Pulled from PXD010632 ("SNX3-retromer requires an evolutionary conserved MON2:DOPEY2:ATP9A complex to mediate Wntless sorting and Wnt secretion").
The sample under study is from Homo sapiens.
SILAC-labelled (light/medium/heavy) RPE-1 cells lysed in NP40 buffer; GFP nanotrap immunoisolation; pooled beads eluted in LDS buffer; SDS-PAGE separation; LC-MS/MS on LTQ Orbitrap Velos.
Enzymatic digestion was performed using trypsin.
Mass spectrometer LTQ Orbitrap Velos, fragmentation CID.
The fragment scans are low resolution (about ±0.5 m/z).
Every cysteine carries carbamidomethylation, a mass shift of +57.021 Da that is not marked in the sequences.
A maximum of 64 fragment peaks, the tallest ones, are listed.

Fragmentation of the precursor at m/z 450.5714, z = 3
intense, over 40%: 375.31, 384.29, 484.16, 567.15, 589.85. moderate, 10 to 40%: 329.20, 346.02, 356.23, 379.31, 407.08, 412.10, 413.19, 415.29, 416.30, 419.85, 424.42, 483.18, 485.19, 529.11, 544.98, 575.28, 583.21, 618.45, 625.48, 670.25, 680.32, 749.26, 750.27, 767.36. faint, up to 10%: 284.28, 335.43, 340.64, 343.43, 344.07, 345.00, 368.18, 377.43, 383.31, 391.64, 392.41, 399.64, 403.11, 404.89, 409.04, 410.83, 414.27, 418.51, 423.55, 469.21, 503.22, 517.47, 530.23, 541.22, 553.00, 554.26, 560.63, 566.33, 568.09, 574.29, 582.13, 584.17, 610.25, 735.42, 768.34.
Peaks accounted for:
413.19	y3 +NNR(+10)
484.16	y4 +A
583.21	y5 +V
670.25	y6 +S
407.08	b4
567.15	b5 +C
680.32	b6 +I
340.64	b6^2
767.36	b7 +S
384.29	b7^2
469.21	b9^2 +VA
749.26	b7-H2O
375.31	b7-H2O^2
414.27	y3+i
485.19	y4+i
568.09	b5+i
584.17	y5+i
750.27	b7-H2O+i
768.34	b7+i
Candidate: HIGVCISVANNR(+10) 50% / HLGVCISVANNR(+10) 50%
The I/L forms fit the peaks equally well.